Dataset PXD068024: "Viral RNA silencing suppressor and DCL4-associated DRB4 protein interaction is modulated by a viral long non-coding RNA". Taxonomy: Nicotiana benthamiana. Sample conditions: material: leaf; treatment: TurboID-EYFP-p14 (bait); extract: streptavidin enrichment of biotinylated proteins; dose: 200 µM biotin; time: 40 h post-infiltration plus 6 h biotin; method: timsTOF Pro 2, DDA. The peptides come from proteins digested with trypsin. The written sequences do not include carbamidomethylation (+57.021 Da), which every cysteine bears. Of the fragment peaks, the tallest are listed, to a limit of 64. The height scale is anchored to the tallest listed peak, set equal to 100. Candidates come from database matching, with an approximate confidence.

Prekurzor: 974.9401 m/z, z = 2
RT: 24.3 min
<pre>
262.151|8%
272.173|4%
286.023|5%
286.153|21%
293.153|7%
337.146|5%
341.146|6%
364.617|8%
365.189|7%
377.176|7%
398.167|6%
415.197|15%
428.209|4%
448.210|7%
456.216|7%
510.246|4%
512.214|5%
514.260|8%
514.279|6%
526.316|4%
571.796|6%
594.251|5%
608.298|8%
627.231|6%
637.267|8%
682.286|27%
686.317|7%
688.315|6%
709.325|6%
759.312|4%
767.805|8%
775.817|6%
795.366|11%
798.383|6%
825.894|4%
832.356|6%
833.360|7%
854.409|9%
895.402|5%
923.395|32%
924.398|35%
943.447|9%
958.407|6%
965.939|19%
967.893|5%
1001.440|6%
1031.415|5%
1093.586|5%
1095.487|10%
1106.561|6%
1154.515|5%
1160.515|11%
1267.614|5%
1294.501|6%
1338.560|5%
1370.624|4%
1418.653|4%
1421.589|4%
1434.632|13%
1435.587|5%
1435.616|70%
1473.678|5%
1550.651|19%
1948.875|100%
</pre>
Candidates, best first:
  VWLDPNEGNEISM[Oxidation]AN[Deamidated]SR [secure]
Mods: oxidation on M13 and deamidation on N15
Error: +1.2 ppm
Explained intensity: 61%
Matched peaks: y2 (262.151); b2 (286.153); int PNE (341.146); y3 (377.176); int PNEG (398.167); int WLD (415.197); y4 (448.210); int PNEGN (512.214); b4 (514.260); y6 (682.286); y14 2+ (775.817); y7 (795.366); y15 2+ (832.356); b7 (854.409); y8 (924.398); p-H2O 2+ (965.939); y10 (1095.487); b10 (1154.515); y11-CH4SO (1160.515); b11 (1267.614); y12 (1338.560); y13 (1435.616); y14 (1550.651); p (1948.875)